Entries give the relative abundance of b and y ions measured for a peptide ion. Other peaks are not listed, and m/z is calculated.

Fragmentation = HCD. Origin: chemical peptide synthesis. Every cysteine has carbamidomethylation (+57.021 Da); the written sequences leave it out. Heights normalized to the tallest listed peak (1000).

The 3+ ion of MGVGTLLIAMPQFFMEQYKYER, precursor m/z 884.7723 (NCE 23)
[1796.813, 20] [y13] [1665.773, 120] [y12]
[1506.785, 20] [b14] [1440.662, 40] [y10]
[1293.593, 50] [y9] [1261.135, 40] [y21 2+]
[1212.648, 20] [b12] [1183.090, 320] [y19 2+]
[1154.579, 190] [y18 2+] [1146.525, 60] [y8]
[1104.055, 330] [y17 2+] [1093.546, 20] [b19 2+]
[1047.513, 840] [y16 2+] [990.971, 900] [y15 2+]
[987.537, 50] [b10] [934.429, 1000] [y14 2+]
[898.910, 560] [y13 2+] [886.442, 40] [y6]
[856.496, 190] [b9] [833.390, 760] [y12 2+]
[785.459, 110] [b8] [758.383, 40] [y5]
[720.834, 20] [y10 2+] [672.375, 150] [b7]
[595.320, 20] [y4] [559.291, 100] [b6]
[467.225, 40] [y3] [446.207, 60] [b5]
[345.159, 50] [b4] [288.138, 90] [b3]
[189.069, 100] [b2] [175.119, 80] [y1]

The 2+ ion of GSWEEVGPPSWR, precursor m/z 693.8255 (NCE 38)
[1056.511, 190] [y9] [927.468, 330] [y8]
[798.426, 450] [y7] [699.357, 1000] [y6]
[665.315, 10] [y11 2+] [642.336, 530] [y5]
[589.225, 10] [b5] [545.283, 70] [y4]
[460.183, 30] [b4] [448.230, 30] [y3]
[361.198, 40] [y2] [331.140, 40] [b3]
[175.119, 130] [y1] [145.061, 10] [b2]

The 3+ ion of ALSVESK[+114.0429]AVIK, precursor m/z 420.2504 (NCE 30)
[1074.615, 30] [y9] [987.583, 40] [y8]
[888.515, 1000] [y7] [759.472, 560] [y6]
[672.440, 130] [y5] [537.811, 100] [y9 2+]
[500.277, 110] [b9 2+] [494.295, 60] [y8 2+]
[444.761, 40] [y7 2+] [430.302, 270] [y4]
[380.240, 40] [y6 2+] [371.229, 10] [b4]
[359.265, 150] [y3] [272.160, 70] [b3]
[260.197, 290] [y2] [185.128, 440] [b2]
[147.113, 420] [y1]

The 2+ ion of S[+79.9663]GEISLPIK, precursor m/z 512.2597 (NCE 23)
[877.407, 10] [b8] [856.514, 40] [y8]
[799.492, 50] [y7] [670.450, 1000] [y6]
[557.366, 740] [y5] [554.186, 30] [b5]
[470.334, 150] [y4] [467.154, 70] [b4]
[400.250, 20] [y7 2+] [357.250, 410] [y3]
[354.070, 520] [b3] [335.729, 10] [y6 2+]
[260.197, 30] [y2] [225.027, 100] [b2]
[147.113, 130] [y1]

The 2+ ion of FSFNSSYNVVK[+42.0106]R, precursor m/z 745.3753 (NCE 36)
[1342.675, 110] [y11] [1255.643, 220] [y10]
[1108.575, 770] [y9] [994.532, 1000] [y8]
[907.500, 830] [y7] [820.468, 670] [y6]
[657.404, 630] [y5] [583.251, 10] [b5]
[543.361, 260] [y4] [496.219, 40] [b4]
[444.293, 490] [y3] [345.224, 310] [y2]
[235.108, 400] [b2] [175.119, 450] [y1]

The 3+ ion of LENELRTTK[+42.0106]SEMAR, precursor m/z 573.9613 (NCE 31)
[965.472, 10] [y8] [864.424, 20] [y7]
[803.896, 450] [y13 2+] [739.375, 1000] [y12 2+]
[682.354, 90] [y11 2+] [617.832, 190] [y10 2+]
[593.271, 60] [y5] [561.290, 50] [y9 2+]
[377.197, 20] [y3] [357.177, 10] [b3]
[243.134, 70] [b2] [175.119, 40] [y1]